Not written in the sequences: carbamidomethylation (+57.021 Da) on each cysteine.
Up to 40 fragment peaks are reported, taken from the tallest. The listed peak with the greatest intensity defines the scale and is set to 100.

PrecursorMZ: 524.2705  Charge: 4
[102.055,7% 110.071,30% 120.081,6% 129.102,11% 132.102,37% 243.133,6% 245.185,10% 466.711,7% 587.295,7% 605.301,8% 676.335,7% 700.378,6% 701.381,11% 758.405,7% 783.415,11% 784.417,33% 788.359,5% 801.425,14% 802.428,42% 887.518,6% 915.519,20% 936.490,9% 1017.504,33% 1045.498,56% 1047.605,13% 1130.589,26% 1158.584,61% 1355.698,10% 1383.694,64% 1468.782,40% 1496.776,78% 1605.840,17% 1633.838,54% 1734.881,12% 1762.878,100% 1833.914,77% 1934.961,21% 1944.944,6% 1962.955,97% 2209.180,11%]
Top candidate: DRSASRDSGLLPQIHEAEI (near certain)
Monoisotopic mass: 2093.0501 Da | Precursor mass error: +1.3 ppm | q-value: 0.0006 | Source protein: CUB and zona pellucida-like domain-containing protein 1 (Cuzd1, P70412) | Residues: 543-561 | Protein's organism: Mus musculus | Measured neutral mass: 2093.053 Da | Residues the ladder does not order: D1-D7, S8-G9, P12-Q13
Peak labels: imm(E) = 102.055; imm(H) = 110.071; y1 = 132.102; y2-H2O = 243.133; b9(2+) = 466.711; int. PQIHE = 605.301; int. PQIHEA = 676.335; b7 = 788.359; a10 = 1017.504; b10 = 1045.498; a11 = 1130.589; b11 = 1158.584; a13 = 1355.698; b13 = 1383.694; a14 = 1468.782; b14 = 1496.776; a15 = 1605.840; b15 = 1633.838; a16 = 1734.881; b16 = 1762.878; b17 = 1833.914; a18 = 1934.961; b18-H2O = 1944.944; b18 = 1962.955

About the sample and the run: The sample was obtained from Mus musculus. The sample: extract: 80% acetonitrile supernatant, HLB solid phase extraction, reduced and alkylated peptides. No enzymatic digestion preceded the measurement of these peptides. Acquired on Q Exactive.